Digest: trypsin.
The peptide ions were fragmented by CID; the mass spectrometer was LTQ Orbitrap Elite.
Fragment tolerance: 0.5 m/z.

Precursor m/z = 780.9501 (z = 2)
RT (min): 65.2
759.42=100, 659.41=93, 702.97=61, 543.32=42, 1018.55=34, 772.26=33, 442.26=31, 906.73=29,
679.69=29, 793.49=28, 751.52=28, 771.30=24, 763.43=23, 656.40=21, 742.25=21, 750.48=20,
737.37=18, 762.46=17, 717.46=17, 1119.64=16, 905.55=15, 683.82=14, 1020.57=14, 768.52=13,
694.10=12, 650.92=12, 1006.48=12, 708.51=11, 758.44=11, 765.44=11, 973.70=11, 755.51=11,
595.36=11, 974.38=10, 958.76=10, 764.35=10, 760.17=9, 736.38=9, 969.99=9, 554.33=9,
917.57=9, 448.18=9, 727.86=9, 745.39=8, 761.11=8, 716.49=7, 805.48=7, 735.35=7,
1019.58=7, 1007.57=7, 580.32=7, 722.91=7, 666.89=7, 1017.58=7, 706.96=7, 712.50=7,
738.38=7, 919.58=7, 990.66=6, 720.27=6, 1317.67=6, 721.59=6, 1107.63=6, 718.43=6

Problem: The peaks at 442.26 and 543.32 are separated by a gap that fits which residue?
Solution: For a gap of 101.06, the match is threonine (T), with residue mass 101.05.

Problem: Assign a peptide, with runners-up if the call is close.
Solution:
1) [+43.0058]-ISPLSNLHITPGIR (high, 85%)
2) anything else (very low, 15%)

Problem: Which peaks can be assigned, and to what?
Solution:
659.41,y12²⁺
702.97,y13²⁺
543.32,y5
1018.55,b9
772.26,precursor-H2O²⁺
442.26,y4
793.49,y7
656.40,y6
750.48,b7-H2O
1119.64,b10
905.55,b8
1020.57,y9
768.52,b7
694.10,b13²⁺ or y13-H2O²⁺
554.33,y10²⁺
1019.58,b9+i
990.66,a9
1317.67,y12
1107.63,y10

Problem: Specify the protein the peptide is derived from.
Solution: TonB-dependent receptor (BAE30_09495, A0A1E7YUA3), residues 471 to 484 (other genes whose proteins hold it: 2).